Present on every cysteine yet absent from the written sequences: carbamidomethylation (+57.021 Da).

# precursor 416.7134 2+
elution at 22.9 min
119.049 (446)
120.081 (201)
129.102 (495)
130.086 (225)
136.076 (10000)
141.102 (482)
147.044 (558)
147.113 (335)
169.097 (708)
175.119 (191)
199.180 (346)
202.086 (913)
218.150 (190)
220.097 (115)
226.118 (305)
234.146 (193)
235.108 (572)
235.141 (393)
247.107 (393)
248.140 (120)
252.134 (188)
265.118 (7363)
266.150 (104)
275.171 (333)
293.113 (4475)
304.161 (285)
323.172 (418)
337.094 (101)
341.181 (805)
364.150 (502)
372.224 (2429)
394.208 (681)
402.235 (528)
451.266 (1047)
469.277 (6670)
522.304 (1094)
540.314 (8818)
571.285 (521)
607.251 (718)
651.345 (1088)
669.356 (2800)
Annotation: 147.11 = y1; 218.15 = y2; 275.17 = y3; 372.22 = y4; 469.28 = y5; 235.14 = y5++; 540.31 = y6; 669.36 = y7; 293.11 = b2; 364.15 = b3; 129.10 = y1-H2O; 130.09 = y1-NH3; 651.35 = y7-H2O; 265.12 = a2; 141.10 = int. AP-CO; 169.10 = int. AP; 226.12 = int. PGA; 252.13 = int. PPG; 266.15 = int. APP; 323.17 = int. APPG; 136.08 = imm Y
Likeliest peptide: YEAPPGAK
Match probability: 99%
Calculated monoisotopic mass: 831.4127 Da
Mass error: -0.5 ppm
Share of listed intensity explained: 83%
Backbone bonds with an ion: 7 of 7
Protein: Corepressor interacting with RBPJ 1 (CIR1, Q86X95)
Protein positions: 72-79
Organism: Homo sapiens
Residues whose order the peaks leave open: none

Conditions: Sample: Homo sapiens. Precursor fragmentation: HCD.